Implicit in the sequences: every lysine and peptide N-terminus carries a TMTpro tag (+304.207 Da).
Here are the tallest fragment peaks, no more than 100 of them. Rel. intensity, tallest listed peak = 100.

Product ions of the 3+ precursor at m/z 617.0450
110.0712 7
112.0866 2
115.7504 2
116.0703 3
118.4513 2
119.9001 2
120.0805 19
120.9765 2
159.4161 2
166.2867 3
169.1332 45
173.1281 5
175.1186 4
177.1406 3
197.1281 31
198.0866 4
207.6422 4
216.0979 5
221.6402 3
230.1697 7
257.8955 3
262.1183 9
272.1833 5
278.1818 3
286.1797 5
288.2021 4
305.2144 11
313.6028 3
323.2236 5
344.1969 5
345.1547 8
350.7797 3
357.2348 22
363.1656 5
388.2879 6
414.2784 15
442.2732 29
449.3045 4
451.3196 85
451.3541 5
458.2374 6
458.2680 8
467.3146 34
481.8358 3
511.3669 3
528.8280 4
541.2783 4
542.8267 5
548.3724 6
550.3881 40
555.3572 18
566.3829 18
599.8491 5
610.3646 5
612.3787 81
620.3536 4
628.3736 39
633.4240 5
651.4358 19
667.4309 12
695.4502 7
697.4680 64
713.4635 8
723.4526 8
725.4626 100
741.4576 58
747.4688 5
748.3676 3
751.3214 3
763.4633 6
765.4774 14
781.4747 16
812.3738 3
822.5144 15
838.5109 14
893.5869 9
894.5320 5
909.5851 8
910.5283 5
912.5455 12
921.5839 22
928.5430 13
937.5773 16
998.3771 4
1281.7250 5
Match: HLGLP[Oxidation]VFNTVK
Estimated confidence: tentative
Also possible: none close
Explained peaks:
immonium H	110.0712
immonium F	120.0805
internal NT-H2O	198.0866
internal NT	216.0979
b1++	221.6402
internal FN	262.1183
b2++	278.1818
whole tag	305.2144
internal FNT-H2O	345.1547
internal FNT	363.1656
a1+	414.2784
b1+	442.2732
y1+	451.3196
b7++	542.8267
y2+	550.3881
b2+	555.3572
b8++	599.8491
b3+	612.3787
y3-H2O+	633.4240
y3+	651.4358
a4+	697.4680
b4+	725.4626
y4-H2O+	747.4688
y4+	765.4774
b5+	838.5109
y5-H2O+	894.5320
a6+	909.5851
y5+	912.5455
b6+	937.5773
b9-H2O+	1281.7250

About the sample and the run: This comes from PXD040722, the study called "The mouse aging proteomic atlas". The sample under study is from Mus musculus. Protein digestion was performed with trypsin. The peptides were measured on Orbitrap Fusion Lumos.